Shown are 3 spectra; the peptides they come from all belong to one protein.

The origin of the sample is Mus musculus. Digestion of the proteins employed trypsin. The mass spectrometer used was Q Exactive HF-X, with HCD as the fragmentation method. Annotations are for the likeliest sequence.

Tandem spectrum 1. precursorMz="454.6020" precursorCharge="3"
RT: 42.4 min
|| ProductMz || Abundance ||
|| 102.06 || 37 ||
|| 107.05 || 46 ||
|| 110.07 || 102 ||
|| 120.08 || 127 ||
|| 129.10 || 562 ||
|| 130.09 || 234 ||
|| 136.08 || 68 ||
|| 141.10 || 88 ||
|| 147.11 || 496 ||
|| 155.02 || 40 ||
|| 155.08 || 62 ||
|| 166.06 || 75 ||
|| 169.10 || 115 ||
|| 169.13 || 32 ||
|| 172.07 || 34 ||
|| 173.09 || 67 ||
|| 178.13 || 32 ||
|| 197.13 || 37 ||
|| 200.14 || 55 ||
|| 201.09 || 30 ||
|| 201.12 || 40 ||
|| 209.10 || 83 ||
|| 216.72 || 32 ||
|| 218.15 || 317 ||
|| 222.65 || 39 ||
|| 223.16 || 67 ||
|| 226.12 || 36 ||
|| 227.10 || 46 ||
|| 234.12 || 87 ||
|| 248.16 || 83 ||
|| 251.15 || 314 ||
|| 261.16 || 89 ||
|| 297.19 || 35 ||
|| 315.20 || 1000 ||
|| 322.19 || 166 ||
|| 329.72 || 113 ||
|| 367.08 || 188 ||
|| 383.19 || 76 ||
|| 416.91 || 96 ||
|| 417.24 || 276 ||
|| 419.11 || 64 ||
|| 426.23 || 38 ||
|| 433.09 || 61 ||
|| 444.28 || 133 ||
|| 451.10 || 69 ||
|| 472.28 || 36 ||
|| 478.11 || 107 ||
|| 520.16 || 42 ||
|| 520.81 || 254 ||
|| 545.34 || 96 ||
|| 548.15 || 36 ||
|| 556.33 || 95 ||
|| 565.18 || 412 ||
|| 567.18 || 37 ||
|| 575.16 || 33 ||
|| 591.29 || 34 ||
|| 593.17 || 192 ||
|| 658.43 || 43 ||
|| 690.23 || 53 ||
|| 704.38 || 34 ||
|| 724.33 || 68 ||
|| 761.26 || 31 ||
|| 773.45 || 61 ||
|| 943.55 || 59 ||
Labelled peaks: 110.07 is imm H | 129.10 is y1-18 | 130.09 is y1-17 | 147.11 is y1 | 223.16 is a2 | 226.12 is int. APG | 251.15 is b2 | 261.16 is y3 | 322.19 is b3 | 329.72 is y7^2 | 383.19 is int. PGLD | 416.91 is y13^3 | 417.24 is y5 | 472.28 is y10^2 | 520.81 is y11^2 | 545.34 is y6 | 556.33 is y12^2 | 658.43 is y7 | 704.38 is b7 | 773.45 is y8 | 943.55 is y10
Suggested sequence: LHAPGLDLKGVGGK
Confidence in the match: high

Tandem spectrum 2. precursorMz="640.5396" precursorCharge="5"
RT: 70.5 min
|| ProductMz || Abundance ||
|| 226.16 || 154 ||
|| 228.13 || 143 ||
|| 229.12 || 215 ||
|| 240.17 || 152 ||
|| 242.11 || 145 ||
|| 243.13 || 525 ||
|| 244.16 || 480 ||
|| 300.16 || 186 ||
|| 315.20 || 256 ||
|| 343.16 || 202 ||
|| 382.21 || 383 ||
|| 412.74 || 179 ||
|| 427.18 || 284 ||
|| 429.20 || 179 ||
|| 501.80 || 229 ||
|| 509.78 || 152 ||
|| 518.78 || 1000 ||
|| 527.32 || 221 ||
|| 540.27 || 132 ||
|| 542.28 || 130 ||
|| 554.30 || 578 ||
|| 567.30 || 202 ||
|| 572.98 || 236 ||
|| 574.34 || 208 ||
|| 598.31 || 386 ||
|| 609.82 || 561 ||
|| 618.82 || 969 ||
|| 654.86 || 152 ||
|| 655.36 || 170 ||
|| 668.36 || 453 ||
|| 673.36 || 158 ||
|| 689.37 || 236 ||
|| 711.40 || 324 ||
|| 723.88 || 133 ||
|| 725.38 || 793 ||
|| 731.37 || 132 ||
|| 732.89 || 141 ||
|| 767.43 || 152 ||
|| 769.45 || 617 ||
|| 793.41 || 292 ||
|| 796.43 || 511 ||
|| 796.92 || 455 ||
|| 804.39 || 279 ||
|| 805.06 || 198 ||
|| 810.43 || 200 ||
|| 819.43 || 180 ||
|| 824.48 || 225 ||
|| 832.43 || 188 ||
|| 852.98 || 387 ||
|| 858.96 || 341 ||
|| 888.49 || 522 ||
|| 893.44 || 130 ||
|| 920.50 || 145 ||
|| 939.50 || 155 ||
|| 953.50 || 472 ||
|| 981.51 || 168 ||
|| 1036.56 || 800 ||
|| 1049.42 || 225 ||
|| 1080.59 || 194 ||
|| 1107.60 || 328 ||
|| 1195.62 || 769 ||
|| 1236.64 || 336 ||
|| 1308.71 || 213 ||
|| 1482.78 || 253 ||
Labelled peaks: 226.16 is y2-18 | 228.13 is int. IN | 229.12 is int. DI | 242.11 is int. SPG | 243.13 is b2 | 244.16 is y2 | 300.16 is b3 | 315.20 is y3 | 343.16 is int. NVE | 382.21 is int. PGIN | 412.74 is y7^2 | 427.18 is int. PDVD | 429.20 is b4 | 509.78 is y9-18^2 | 518.78 is y9^2 | 540.27 is int. PDVDI | 542.28 is b5 | 554.30 is y10^2 | 572.98 is y16^3 | 574.34 is y5 | 598.31 is b11^2 | 609.82 is y11-18^2 | 618.82 is y11^2 | 654.86 is b12^2 | 655.36 is b12^2 13C | 668.36 is y12^2 | 689.37 is b13-18^2 | 711.40 is y6 | 725.38 is y13^2 | 732.89 is b14-18^2 | 769.45 is b7 | 810.43 is y15^2 | 824.48 is y7 | 858.96 is y16^2 | 939.50 is y8 | 1036.56 is y9 | 1080.59 is b10 | 1107.60 is y10 | 1195.62 is b11 | 1236.64 is y11 | 1308.71 is b12 | 1482.78 is b14
Suggested sequence: LEGEIKVPDVDISSPGINVEAPDIHMKAPK
Confidence in the match: high

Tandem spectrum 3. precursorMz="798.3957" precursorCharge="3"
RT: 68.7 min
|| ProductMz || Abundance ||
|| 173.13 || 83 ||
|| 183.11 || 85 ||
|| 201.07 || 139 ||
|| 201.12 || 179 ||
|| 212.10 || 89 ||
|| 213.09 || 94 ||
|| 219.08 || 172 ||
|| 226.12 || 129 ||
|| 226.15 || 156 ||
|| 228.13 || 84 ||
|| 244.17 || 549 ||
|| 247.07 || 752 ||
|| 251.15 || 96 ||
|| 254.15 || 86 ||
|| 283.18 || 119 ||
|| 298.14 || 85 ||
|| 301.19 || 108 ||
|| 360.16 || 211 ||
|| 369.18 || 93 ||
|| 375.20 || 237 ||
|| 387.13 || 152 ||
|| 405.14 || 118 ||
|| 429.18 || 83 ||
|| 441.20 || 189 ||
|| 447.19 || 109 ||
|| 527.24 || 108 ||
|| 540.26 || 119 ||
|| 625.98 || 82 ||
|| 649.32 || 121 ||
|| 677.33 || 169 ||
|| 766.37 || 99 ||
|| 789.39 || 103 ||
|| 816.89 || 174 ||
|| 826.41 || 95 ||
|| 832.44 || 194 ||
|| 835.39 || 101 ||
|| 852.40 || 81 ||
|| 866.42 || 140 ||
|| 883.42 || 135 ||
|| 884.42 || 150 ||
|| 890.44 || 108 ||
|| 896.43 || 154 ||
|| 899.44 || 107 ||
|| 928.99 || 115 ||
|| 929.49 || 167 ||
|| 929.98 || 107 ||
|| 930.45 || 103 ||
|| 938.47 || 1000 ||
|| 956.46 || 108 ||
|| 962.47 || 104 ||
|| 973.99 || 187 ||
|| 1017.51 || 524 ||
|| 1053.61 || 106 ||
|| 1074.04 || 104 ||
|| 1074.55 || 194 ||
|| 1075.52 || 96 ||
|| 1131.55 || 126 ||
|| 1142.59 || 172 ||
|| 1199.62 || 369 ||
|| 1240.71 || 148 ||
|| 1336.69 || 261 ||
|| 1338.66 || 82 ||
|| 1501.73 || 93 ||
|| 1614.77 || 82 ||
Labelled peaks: 173.13 is int. IS-28 | 183.11 is int. IS-18 | 201.12 is int. IS | 213.09 is int. PD | 219.08 is a2 | 226.15 is y2-18 | 228.13 is int. NL | 244.17 is y2 | 247.07 is b2 | 360.16 is b3 | 375.20 is y3 | 429.18 is b4-18 | 441.20 is int. PDVE | 447.19 is b4 | 540.26 is int. PDVEV | 677.33 is int. PDVEVH | 832.44 is y14^2 | 929.98 is y16-17^2 | 938.47 is y16^2 | 973.99 is y17^2 | 1017.51 is y18^2 | 1074.04 is y19^2 | 1074.55 is y19^2 13C | 1075.52 is b19^2 | 1131.55 is y20^2 | 1142.59 is y9 | 1199.62 is y10 | 1336.69 is y11
Suggested sequence: MDISAPDVEVHGPEWNLKMPK
Confidence in the match: high

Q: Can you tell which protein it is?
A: AHNAK nucleoprotein (Ahnak, E9Q616).